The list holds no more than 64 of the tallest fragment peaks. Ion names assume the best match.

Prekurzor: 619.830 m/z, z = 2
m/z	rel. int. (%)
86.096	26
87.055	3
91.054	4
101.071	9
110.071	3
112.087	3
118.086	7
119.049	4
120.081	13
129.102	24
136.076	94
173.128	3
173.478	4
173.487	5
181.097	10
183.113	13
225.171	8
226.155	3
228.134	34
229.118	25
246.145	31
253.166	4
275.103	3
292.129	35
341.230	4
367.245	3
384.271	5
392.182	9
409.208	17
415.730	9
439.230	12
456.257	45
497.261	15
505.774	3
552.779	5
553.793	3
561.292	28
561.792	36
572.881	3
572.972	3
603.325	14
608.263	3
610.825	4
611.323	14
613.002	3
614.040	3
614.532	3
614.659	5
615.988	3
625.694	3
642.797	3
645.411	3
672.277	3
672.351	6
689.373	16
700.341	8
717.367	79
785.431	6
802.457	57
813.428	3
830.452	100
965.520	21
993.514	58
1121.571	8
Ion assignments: y1 +V at 118.086 | y2 +Q at 246.145 | y3 +Y at 409.208 | b3 +RLA at 341.230 | b4 +D at 456.257 | b5 +F at 603.325 | b6 +N at 717.367 | b7 +I at 830.452 | b7(2+) at 415.730 | b8 +Y at 993.514 | b8(2+) at 497.261 | b9 +Q at 1121.571 | b9(2+) at 561.292 | y2-H2O at 228.134 | y2-NH3 at 229.118 | y3-NH3 at 392.182 | b2-NH3 at 253.166 | b4-NH3 at 439.230 | b6-NH3 at 700.341 | b7-NH3 at 813.428 | b9-NH3(2+) at 552.779 | a6 at 689.373 | a7 at 802.457 | a8 at 965.520 | precursor-H2O(2+) at 610.825 | precursor-NH3(2+) at 611.323 | internal YQ at 292.129 | imm. L/I at 86.096 | imm. N at 87.055 | imm. Q at 101.071 | imm. R-NH3 at 112.087 | imm. F at 120.081 | imm. Y at 136.076 | b9(2+) 13C at 561.792
Best match: RLADFNIYQV
Assignment confidence: 99%
Molecular formula: C57H87N15O16 | Matched intensity: 85% | Bond coverage: 7 of 9 | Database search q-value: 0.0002 | Protein match: Bridge-like lipid transfer protein family member 3B (BLTP3B, A0JNW5) | Residues: 461-470

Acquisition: The sample material stems from Homo sapiens. Conditions of this sample: run type: fraction series; strain: SK-N-MC expressing HLA-A*02:01; material: cells; health: Ewing sarcoma; treatment: interferon gamma; dose: 100 IU/mL; time: 24 h; extract: HLA class I peptides (bb7.2 immunoprecipitation); fraction: 6. The peptides were analyzed without enzymatic digestion. Instrument and fragmentation method: Orbitrap Fusion, HCD.